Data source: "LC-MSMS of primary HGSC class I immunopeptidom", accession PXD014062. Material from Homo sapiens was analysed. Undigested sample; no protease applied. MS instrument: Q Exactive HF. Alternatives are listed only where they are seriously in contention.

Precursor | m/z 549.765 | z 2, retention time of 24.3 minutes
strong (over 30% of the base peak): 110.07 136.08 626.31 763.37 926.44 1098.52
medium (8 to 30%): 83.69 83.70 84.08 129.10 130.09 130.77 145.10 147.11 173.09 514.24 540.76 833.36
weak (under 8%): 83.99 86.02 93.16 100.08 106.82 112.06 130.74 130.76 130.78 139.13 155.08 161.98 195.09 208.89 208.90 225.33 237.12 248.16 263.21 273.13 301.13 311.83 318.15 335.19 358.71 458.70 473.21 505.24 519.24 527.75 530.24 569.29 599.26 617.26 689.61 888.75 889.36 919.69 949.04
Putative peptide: ATYHGSFSTK (prob. 99%)
Theoretical neutral mass: 1097.5142 Da | Species: Homo sapiens | Measured neutral mass: 1097.515 Da
What each peak is: [(84.08, "immonium K-NH3"), (110.07, "immonium H"), (129.10, "y(1)-H2O"), (130.09, "y(1)-NH3"), (136.08, "immonium Y"), (145.10, "a(2)"), (147.11, "y(1)"), (155.08, "b(2)-H2O"), (173.09, "b(2)"), (195.09, "HG internal"), (248.16, "y(2)"), (273.13, "YH-CO internal"), (301.13, "YH internal"), (318.15, "b(3)-H2O"), (335.19, "y(3)"), (473.21, "b(4)"), (505.24, "y(9)-H2O 2+"), (514.24, "y(9) 2+"), (530.24, "b(5)"), (540.76, "precursor-H2O 2+"), (569.29, "y(5)"), (599.26, "b(6)-H2O"), (617.26, "b(6)"), (626.31, "y(6)"), (763.37, "y(7)"), (833.36, "b(8)-H2O"), (926.44, "y(8)"), (1098.52, "precursor")]